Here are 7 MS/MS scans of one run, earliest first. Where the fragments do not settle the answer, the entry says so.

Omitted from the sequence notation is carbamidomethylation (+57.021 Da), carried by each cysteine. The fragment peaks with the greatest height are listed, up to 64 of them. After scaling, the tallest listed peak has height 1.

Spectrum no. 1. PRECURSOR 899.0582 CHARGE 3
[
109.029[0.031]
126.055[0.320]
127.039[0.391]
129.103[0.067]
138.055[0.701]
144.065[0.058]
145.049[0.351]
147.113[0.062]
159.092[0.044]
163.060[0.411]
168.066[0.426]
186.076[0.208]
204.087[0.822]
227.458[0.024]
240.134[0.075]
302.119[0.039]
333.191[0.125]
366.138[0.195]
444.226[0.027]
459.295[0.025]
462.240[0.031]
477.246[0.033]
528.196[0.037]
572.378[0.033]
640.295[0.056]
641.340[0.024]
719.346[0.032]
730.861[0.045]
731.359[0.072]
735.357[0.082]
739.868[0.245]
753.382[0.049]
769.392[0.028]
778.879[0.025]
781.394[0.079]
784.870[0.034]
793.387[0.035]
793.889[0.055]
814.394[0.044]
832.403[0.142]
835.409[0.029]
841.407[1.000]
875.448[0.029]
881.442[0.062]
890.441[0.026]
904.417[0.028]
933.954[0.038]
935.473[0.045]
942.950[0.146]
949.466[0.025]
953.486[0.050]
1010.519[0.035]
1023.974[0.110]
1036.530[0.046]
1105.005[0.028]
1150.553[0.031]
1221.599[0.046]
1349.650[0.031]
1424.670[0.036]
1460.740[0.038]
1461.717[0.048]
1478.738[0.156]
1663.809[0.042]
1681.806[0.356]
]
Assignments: 129.103 [y1-18]; 138.055 [oxonium HexNAc fragment]; 144.065 [oxonium HexNAc fragment]; 147.113 [y1]; 159.092 [immonium W]; 168.066 [oxonium HexNAc-2H2O]; 186.076 [oxonium HexNAc-H2O]; 204.087 [oxonium HexNAc]; 240.134 [b2-18]; 333.191 [y2]; 366.138 [oxonium HexHexNAc]; 444.226 [y3-18]; 462.240 [y3]; 528.196 [oxonium Hex2HexNAc]; 735.357 [y5]; 739.868 [Y0(2+)]; 841.407 [Y1(2+)]; 904.417 [b8]; 935.473 [y7]; 942.950 [Y2(2+)]; 1023.974 [Y3(2+)]; 1036.530 [y8]; 1105.005 [Y4(2+)]; 1150.553 [y9]; 1221.599 [y10]; 1478.738 [Y0]; 1681.806 [Y1]
Best match: EKAN(HexNAc2Hex5)TSICLEWK
Confidence in the match: good, 90%
Could also be: none
Formula: C110H179N19O56S; Calculated mass: 2694.1464 Da; Observed mass: 2694.153 Da; Stretches of unproven order: E1-K2, S6-I7

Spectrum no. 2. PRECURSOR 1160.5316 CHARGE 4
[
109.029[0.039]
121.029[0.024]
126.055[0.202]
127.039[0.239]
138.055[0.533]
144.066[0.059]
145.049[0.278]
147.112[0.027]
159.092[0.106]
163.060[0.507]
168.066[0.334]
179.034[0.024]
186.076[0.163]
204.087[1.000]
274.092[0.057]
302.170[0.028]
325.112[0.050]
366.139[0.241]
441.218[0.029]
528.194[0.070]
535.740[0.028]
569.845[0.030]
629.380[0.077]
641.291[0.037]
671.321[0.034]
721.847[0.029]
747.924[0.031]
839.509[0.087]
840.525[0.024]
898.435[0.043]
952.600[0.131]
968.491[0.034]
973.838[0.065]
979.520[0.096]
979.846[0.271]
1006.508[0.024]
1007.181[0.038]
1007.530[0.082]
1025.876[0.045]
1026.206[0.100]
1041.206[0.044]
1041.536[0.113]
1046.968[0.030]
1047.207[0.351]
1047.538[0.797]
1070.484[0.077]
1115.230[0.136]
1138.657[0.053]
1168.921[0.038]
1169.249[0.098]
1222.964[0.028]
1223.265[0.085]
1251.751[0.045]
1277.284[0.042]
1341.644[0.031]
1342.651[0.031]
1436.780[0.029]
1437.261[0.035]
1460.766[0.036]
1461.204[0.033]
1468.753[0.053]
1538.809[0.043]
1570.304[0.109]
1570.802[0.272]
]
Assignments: 138.055 [oxonium HexNAc fragment]; 144.066 [oxonium HexNAc fragment]; 147.112 [y1]; 159.092 [immonium W]; 168.066 [oxonium HexNAc-2H2O]; 186.076 [oxonium HexNAc-H2O]; 204.087 [oxonium HexNAc]; 366.139 [oxonium HexHexNAc]; 441.218 [y3]; 528.194 [oxonium Hex2HexNAc]; 535.740 [y9(2+)]; 569.845 [b9(2+)]; 629.380 [b5]; 641.291 [y5]; 671.321 [y12(2+)]; 721.847 [y13(2+)]; 747.924 [b12(2+)]; 839.509 [b7]; 898.435 [y7]; 952.600 [b8]; 979.520 [Y0(3+)]; 979.846 [Y0(3+) M+1]; 1047.207 [Y1(3+)]; 1047.538 [Y1(3+) M+1]; 1070.484 [y9]; 1138.657 [b9]; 1168.921 [Y3(3+)]; 1169.249 [Y3(3+) M+1]; 1251.751 [b10]; 1341.644 [y12]; 1342.651 [y12 M+1]; 1468.753 [Y0(2+)]; 1570.304 [Y1(2+)]; 1570.802 [Y1(2+) M+1]
Best match: RPYIVPILWLNETGTIGDEKAEM(ox)FK plus an N-glycan near 1703 Da; its composition is open
Confidence in the match: good, 90%
Could also be: none
Observed mass: 4638.097 Da

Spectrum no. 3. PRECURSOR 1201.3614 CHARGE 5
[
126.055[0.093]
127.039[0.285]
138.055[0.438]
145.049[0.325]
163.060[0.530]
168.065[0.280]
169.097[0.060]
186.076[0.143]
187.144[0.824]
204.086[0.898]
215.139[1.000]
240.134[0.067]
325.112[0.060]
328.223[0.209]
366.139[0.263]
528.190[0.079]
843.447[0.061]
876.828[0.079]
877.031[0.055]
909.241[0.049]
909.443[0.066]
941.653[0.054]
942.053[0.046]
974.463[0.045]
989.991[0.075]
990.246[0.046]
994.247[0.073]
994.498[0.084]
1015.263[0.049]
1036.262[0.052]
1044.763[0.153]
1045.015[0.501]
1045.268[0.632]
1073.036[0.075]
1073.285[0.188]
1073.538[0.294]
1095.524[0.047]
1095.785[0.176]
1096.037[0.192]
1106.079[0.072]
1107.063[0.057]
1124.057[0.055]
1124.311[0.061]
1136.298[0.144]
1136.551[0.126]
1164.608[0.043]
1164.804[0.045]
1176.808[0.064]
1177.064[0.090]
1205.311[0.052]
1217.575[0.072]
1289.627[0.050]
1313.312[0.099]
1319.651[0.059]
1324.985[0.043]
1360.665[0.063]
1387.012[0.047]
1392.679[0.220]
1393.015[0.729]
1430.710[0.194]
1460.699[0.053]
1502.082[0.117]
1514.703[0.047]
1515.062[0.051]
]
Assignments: no ion series assigned
Best match: no confident match
Observed mass: 6001.771 Da

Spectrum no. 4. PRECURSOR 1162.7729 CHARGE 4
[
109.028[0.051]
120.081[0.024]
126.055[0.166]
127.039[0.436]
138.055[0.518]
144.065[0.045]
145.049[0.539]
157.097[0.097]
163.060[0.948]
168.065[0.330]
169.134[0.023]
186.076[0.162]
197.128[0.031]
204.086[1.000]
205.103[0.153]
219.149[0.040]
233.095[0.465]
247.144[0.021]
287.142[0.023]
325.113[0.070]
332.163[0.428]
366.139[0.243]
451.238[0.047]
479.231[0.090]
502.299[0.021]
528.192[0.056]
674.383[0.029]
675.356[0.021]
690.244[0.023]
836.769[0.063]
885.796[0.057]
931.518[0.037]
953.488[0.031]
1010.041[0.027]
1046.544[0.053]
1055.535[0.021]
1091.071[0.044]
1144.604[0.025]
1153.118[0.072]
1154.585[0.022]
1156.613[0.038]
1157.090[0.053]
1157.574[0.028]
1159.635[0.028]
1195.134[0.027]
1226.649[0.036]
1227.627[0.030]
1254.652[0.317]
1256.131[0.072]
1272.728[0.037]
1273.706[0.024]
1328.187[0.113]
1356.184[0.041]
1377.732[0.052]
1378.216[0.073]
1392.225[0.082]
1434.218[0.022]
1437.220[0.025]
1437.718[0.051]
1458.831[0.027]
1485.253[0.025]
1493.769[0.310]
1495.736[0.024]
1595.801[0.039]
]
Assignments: 120.081 [immonium F]; 138.055 [oxonium HexNAc fragment]; 144.065 [oxonium HexNAc fragment]; 168.065 [oxonium HexNAc-2H2O]; 169.134 [int. PV-28]; 186.076 [oxonium HexNAc-H2O]; 197.128 [int. PV]; 204.086 [oxonium HexNAc]; 205.103 [a2]; 219.149 [int. VF-28]; 233.095 [b2]; 247.144 [int. VF]; 332.163 [b3]; 366.139 [oxonium HexHexNAc]; 451.238 [a4]; 479.231 [b4]; 502.299 [y4]; 528.192 [oxonium Hex2HexNAc]; 674.383 [y6]; 675.356 [b6]; 931.518 [y8]; 1046.544 [y9]; 1055.535 [b18(2+)]; 1144.604 [y20-17(2+)]; 1153.118 [y20(2+)]; 1159.635 [y10]; 1226.649 [y21(2+)]; 1272.728 [y11]; 1392.225 [Y0(2+)]; 1458.831 [y13]; 1493.769 [Y1(2+)]
Best match: TMVFPVMYLN(HexNAc2Hex9)ESVLIDKETANQLK
Confidence in the match: good, 90%
Could also be: none
Formula: C195H319N31O93S2; Calculated mass: 4647.0627 Da; Source protein: Lysosome membrane protein 2 (Scarb2, O35114); Observed mass: 4647.062 Da; Stretches of unproven order: T1-M2, P5-V6, M7-E11, S12-V13, K17-E18, T19-A20, N21-K24

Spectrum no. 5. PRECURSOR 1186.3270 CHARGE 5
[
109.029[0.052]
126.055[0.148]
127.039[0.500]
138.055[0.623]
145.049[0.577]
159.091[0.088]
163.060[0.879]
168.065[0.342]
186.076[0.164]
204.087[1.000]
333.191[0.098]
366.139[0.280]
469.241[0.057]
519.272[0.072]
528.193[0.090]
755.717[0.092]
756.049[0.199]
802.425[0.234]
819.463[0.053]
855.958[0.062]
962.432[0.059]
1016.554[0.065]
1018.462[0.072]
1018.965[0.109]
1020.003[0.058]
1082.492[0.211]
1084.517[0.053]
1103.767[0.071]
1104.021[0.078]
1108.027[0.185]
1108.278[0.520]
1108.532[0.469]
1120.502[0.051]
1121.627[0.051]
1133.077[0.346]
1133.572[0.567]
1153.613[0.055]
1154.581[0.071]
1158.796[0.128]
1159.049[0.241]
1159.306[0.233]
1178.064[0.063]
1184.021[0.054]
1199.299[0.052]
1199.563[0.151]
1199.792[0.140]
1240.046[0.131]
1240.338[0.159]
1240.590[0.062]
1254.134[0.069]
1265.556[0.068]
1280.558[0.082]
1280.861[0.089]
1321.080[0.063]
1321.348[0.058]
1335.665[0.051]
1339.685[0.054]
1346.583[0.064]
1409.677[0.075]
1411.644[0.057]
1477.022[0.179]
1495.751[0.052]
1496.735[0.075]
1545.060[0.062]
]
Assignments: no ion series assigned
Best match: no confident match
Observed mass: 5926.599 Da

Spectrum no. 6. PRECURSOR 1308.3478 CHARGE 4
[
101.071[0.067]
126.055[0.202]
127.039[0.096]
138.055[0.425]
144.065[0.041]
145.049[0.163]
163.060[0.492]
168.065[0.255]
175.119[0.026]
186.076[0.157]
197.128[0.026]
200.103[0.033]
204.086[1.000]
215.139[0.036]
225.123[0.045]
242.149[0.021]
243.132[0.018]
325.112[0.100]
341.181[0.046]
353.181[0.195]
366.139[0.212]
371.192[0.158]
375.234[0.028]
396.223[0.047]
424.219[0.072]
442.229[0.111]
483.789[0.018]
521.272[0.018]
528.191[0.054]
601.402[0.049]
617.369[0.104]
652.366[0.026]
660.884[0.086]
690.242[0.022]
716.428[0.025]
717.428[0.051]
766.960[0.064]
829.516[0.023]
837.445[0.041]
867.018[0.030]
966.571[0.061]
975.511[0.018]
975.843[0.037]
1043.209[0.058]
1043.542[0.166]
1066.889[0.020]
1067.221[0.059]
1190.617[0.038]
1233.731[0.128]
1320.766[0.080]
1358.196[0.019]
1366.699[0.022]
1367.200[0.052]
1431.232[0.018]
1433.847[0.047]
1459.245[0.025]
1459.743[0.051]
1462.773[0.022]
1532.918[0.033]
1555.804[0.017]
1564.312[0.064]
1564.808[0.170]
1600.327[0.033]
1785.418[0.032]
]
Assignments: no ion series assigned
Best match: no confident match
Observed mass: 5229.362 Da

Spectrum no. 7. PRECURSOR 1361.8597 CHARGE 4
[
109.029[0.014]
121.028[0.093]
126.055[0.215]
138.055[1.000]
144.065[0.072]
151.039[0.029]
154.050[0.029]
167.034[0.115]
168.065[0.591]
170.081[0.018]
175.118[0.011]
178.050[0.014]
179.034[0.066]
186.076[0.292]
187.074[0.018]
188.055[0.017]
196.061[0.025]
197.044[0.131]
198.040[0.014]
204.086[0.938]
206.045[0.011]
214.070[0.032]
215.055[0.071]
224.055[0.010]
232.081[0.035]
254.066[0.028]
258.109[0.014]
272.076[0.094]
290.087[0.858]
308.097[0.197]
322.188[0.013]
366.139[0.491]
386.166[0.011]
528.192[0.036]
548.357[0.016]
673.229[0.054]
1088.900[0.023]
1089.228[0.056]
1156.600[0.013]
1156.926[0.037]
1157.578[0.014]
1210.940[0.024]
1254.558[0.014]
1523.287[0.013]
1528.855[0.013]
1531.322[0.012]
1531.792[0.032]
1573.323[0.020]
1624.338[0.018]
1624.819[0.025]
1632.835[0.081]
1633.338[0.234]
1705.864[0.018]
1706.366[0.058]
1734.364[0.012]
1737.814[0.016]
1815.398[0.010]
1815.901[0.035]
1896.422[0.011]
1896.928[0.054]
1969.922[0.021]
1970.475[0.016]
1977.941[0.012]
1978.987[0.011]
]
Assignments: 138.055 [oxonium HexNAc fragment]; 144.065 [oxonium HexNAc fragment]; 168.065 [oxonium HexNAc-2H2O]; 175.118 [y1]; 186.076 [oxonium HexNAc-H2O]; 187.074 [b2]; 204.086 [oxonium HexNAc]; 258.109 [b3]; 290.087 [oxonium NeuGc-H2O]; 308.097 [oxonium NeuGc]; 322.188 [y2]; 366.139 [oxonium HexHexNAc]; 386.166 [b4]; 528.192 [oxonium Hex2HexNAc]; 548.357 [y4]; 673.229 [b7-17]; 1088.900 [Y1(3+)]; 1089.228 [Y1(3+) M+1]; 1156.600 [Y2(3+)]; 1156.926 [Y2(3+) M+1]; 1254.558 [b13]; 1531.322 [Y0(2+)]; 1632.835 [Y1(2+)]; 1633.338 [Y1(2+) M+1]; 1705.864 [Y1+Fuc(2+)]; 1706.366 [Y1+Fuc(2+) M+1]; 1734.364 [Y2(2+)]; 1737.814 [b18]; 1815.398 [Y3(2+)]; 1815.901 [Y3(2+) M+1]; 1896.422 [Y4(2+)]
Best match: DAAQCSGGSVAHIAELGLPTN(HexNAc4Hex5Fuc1NeuGc2)LTHILLFR
Confidence in the match: good, 90%
Could also be: none
Formula: C224H363N45O108S; Calculated mass: 5443.4017 Da; Source protein: Platelet glycoprotein V (Gp5, O08742); Observed mass: 5443.410 Da; Stretches of unproven order: D1-A2, C5-I13, A14-L18, P19-I25

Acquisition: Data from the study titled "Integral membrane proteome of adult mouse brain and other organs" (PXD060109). Sample organism: Mus musculus. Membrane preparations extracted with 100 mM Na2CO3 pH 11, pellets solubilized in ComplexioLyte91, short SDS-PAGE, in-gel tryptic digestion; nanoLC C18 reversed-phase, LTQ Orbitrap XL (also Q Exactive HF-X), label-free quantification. Conditions of this sample: genotype: wild type; material: spleen; extract: integral membrane fraction (carbonate-extracted); time: adult. The proteins underwent trypsin digestion.